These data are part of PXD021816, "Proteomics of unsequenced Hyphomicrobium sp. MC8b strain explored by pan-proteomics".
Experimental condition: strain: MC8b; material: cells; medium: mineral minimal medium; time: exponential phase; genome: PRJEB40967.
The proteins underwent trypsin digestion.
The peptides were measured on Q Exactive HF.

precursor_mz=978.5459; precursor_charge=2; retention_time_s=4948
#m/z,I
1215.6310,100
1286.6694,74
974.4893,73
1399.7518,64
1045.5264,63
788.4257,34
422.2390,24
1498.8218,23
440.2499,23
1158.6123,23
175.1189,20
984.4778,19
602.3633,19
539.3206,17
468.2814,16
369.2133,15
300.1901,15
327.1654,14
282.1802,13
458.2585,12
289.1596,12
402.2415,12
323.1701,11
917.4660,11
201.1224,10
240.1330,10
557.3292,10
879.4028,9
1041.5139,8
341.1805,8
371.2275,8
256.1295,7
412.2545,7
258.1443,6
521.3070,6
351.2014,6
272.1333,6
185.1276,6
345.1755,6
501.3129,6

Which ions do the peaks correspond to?
175.1189 -> y1 | 289.1596 -> y2 | 402.2415 -> y3 | 501.3129 -> y4 | 602.3633 -> y5 | 788.4257 -> y7 | 917.4660 -> y8 | 974.4893 -> y9 | 1045.5264 -> y10 | 1158.6123 -> y11 | 1215.6310 -> y12 | 1286.6694 -> y13 | 1399.7518 -> y14 | 1498.8218 -> y15 | 258.1443 -> b3 | 345.1755 -> b4 | 458.2585 -> b5 | 557.3292 -> b6 | 272.1333 -> y2-NH3 | 240.1330 -> b3-H2O | 327.1654 -> b4-H2O | 440.2499 -> b5-H2O | 539.3206 -> b6-H2O | 185.1276 -> int(IA) | 201.1224 -> int(SL) | 282.1802 -> int(VSL-H2O) | 300.1901 -> int(VSL)

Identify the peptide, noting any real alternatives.
ASVSLVIAGLAGEGETVINR
ID confidence: 99%

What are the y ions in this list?
y1, y2, y3, y4, y5, y7, y8, y9, y10, y11, y12, y13, y14 and y15.

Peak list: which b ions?
b3, b4, b5 and b6.